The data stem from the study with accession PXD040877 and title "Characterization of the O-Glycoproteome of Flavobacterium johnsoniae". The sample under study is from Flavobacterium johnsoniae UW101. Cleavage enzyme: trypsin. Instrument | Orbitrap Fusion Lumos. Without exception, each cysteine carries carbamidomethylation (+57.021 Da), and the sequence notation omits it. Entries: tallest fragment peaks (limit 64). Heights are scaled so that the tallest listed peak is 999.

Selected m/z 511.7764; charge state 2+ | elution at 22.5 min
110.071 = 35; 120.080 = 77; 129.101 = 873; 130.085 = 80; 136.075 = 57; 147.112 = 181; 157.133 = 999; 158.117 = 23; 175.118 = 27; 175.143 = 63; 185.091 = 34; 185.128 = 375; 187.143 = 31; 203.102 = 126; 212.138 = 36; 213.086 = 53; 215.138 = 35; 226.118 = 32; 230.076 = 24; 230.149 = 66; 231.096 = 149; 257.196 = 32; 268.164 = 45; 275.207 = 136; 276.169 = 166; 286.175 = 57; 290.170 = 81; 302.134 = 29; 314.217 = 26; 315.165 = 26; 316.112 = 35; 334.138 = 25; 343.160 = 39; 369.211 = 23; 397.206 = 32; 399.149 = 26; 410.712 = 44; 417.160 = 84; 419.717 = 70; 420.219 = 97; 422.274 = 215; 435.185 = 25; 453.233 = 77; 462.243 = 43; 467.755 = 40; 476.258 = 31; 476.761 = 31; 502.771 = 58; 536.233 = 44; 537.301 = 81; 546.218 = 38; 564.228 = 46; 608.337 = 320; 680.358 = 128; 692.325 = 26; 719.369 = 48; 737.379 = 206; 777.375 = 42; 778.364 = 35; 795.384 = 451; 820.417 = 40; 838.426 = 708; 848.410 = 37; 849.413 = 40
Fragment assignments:
147.11,y1+ +K
275.21,y2+ +K
422.27,y3+ +F
537.30,y4+ +D
608.34,y5+ +A
737.38,y6+ +E
838.43,y7+ +T
419.72,y7++
476.26,y8++ +L
185.13,b2+ +AL
286.18,b3+ +T
129.10,y1-H2O+
130.09,y1-NH3+
257.20,y2-H2O+
719.37,y6-H2O+
820.42,y7-H2O+
410.71,y7-H2O++
268.16,b3-H2O+
397.21,b4-H2O+
157.13,a2+
502.77,precursor-H2O++
187.14,int. LT-CO
203.10,int. TE-CO
213.09,int. TE-H2O
215.14,int. LT
231.10,int. TE
276.17,int. FK
302.13,int. TEA
316.11,int. EAD
334.14,int. ADF
417.16,int. TEAD
120.08,F immonium
476.76,y8++ isotope
Call: ALTEADFKK [very strong, 99%]
Modified residues: none | Theoretical neutral mass: 1021.5444 Da | Precursor mass error: -6.0 ppm | Intensity explained: 75% | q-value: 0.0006 | Taxon: Flavobacterium johnsoniae | Order taken from the database: none